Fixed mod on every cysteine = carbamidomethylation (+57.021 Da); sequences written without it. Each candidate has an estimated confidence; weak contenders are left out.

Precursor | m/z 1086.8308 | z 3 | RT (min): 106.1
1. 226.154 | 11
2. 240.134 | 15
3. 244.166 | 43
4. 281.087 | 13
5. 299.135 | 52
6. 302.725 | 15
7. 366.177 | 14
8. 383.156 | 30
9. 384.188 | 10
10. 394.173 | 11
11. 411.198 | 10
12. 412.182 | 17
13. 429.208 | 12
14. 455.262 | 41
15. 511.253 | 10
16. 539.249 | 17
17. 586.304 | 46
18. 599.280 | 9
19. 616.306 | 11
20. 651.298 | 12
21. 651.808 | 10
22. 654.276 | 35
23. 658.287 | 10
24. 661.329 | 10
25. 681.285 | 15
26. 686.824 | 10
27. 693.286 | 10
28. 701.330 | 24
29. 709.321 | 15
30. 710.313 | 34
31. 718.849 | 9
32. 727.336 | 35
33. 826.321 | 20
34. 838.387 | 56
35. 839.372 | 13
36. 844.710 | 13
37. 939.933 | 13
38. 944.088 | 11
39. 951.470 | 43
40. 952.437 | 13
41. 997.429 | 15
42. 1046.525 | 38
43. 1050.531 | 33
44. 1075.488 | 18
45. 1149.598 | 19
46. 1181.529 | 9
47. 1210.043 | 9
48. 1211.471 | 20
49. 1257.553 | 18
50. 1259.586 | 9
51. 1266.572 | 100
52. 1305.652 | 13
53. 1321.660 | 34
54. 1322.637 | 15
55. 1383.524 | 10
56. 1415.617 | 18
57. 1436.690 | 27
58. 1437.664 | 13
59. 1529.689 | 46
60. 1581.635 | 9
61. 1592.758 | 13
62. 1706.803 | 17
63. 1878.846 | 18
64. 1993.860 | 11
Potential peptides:
- GSLGNP(ox)GQP(ox)GPDGVDGDNGVDGDVVIHDMPNPK - moderate
Observed mass: 3257.471 Da
Assigned peaks: y2 +PK = 244.166, y4 +PN = 455.262, y5 +M = 586.304, y6 +D = 701.330, y7 +H = 838.387, y8 +I = 951.470, y9 +V = 1050.531, y10 +V = 1149.598, y12 +GD = 1321.660, y12(2+) = 661.329, y13 +D = 1436.690, y13(2+) = 718.849, y15 +GV = 1592.758, y16 +N = 1706.803, y18 +GD = 1878.846, y18(2+) = 939.933, y19 +D = 1993.860, y21(2+) +GV = 1075.488, y23(2+) +PD = 1181.529, y24(2+) +G = 1210.043, y25(2+) +P(ox) = 1266.572, y28(2+) +P(ox)GQ = 1415.617, b5 = 429.208, b7 +P(ox)G = 599.280, b8 +Q = 727.336, y2-18 = 226.154, y25-18(2+) = 1257.553, b3-18 = 240.134, b5-18 = 411.198, b5-17 = 412.182, b8-18 = 709.321, b8-17 = 710.313, internal P(ox)GQ = 299.135, internal IHD = 366.177, internal P(ox)GPD = 383.156, internal P(ox)GPDGV = 539.249

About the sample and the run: Organisms in this study: Caenorhabditis elegans and Homo sapiens. Proteins were proteolysed with trypsin. Spectra from Q Exactive HF, fragmentation method HCD.